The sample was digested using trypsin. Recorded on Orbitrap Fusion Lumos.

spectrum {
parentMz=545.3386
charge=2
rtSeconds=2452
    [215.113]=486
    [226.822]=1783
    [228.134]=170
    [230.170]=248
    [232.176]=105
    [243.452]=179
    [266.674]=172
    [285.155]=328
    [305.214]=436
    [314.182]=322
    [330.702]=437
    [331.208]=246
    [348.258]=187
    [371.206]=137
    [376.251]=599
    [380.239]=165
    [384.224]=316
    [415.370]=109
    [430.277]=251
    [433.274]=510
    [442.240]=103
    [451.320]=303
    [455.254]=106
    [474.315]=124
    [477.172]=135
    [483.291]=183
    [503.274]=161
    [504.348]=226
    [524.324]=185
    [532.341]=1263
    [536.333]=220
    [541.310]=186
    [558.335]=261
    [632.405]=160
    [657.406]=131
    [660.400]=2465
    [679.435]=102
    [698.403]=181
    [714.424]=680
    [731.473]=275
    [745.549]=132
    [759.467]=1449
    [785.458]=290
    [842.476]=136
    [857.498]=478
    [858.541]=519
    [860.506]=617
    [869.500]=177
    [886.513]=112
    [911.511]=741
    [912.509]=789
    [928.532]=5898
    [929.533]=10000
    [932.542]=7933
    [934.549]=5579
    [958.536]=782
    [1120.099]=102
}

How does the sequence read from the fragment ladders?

For precursor m/z 545.3386 and charge 2+: neutral mass 1088.663 Da.

The y ladder begins at 19.018 (water plus a proton) and is read from the C-terminus:
y? 331.208: +312.190 = a mass that would fit R + R
y? 430.277: +99.069 = V
y? 558.335: +128.058 = Q
y? 657.406: +99.071 = V
y? 714.424: +57.018 = G
Delta (MH+ - last y): 375.25 = A with the terminal +304.21

We read the b series from the N-terminus, starting from a proton (1.007):
b1 376.251: +375.244 = A with the terminal +304.21
b2 433.274: +57.023 = G
b3 532.341: +99.067 = V
b4 660.400: +128.059 = Q
b5 759.467: +99.067 = V
b6 858.541: +99.074 = V
Remainder from the last b ion to MH+ minus water: 213.12 = a gap, perhaps G + R, or N + V

The steps fix (tmtpro)-AGVQVV(213.12 Da), where a mass stands for residues that they leave open.

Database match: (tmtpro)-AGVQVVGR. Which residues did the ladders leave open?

The gap of 213.12 is GR, calculated 213.123.
Its calculated mass is 1088.663 Da, and the precursor gives 1088.663.

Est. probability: 99%
Assigned peaks: 660.400 -> b4, 759.467 -> b5, 532.341 -> b3, 714.424 -> y7, 376.251 -> b1, 858.541 -> b6, 433.274 -> b2, 215.113 -> y2-NH3, 305.214 -> whole tag, 314.182 -> y3-NH3, 731.473 -> a5, 558.335 -> y5, 430.277 -> y4, 331.208 -> y3, 504.348 -> a3, 536.333 -> precursor-H2O++, 348.258 -> a1, 541.310 -> y5-NH3, 632.405 -> a4, 657.406 -> y6